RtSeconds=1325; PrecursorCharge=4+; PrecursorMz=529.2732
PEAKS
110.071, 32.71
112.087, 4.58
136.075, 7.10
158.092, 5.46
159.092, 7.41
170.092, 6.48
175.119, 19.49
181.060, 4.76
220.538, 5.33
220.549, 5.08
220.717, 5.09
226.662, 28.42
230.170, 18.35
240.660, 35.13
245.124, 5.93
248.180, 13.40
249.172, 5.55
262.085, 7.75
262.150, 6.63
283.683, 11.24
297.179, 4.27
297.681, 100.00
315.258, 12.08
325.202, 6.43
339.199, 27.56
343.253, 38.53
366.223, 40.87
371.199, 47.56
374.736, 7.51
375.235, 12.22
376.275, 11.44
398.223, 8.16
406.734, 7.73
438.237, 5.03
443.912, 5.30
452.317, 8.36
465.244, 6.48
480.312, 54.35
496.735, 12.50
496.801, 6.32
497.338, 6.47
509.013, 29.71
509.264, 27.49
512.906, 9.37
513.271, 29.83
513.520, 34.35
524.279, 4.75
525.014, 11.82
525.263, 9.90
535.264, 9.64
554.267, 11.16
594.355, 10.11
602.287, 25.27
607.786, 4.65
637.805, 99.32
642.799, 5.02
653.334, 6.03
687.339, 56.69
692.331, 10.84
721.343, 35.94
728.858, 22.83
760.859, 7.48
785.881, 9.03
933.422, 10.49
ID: (+229.16)-IHNM(+15.99)VANRPDWC(+57.02)ISR (99%)
Mods: a TMT 6/10/11-plex tag on the N-terminus, oxidation on M4 and carbamidomethylation on C12; Formula: C87[13C]4H145N28[15N]O25S2; Theoretical neutral mass: 2113.0512 Da; Share of listed intensity explained: 66%; Cleavages seen: 13 of 14; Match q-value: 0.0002; Protein match: Isoleucine--tRNA ligase (ileS, A0A6P1ZMJ1); Location: 455-469; Organism: Oceanidesulfovibrio marinus; Measured neutral mass: 2113.064 Da
Interpreted peaks: [(110.071, "imm. H"), (112.087, "imm. R-NH3"), (158.092, "y1-NH3"), (159.092, "imm. W"), (175.119, "y1"), (230.170, "whole tag"), (240.660, "b2(2+)"), (245.124, "y2-NH3"), (262.085, "internal NM(+15.99)"), (262.150, "y2"), (297.681, "b3(2+)"), (315.258, "a1"), (343.253, "b1"), (371.199, "b4(2+)"), (375.235, "y3"), (452.317, "a2"), (465.244, "b10(3+)"), (480.312, "b2"), (513.271, "b7(2+)"), (525.014, "prec-NH3(4+)"), (525.263, "prec-NH3(4+)+i"), (535.264, "y4"), (594.355, "b3"), (602.287, "y9(2+)"), (637.805, "y10(2+)"), (687.339, "y11(2+)"), (721.343, "y5"), (728.858, "y12-CH4SO(2+)"), (760.859, "y12(2+)"), (933.422, "y7")]

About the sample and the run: Taxon: Oceanidesulfovibrio marinus. Proteins were cut into peptides with trypsin. The instrument was Q Exactive Plus, and the fragmentation method was HCD.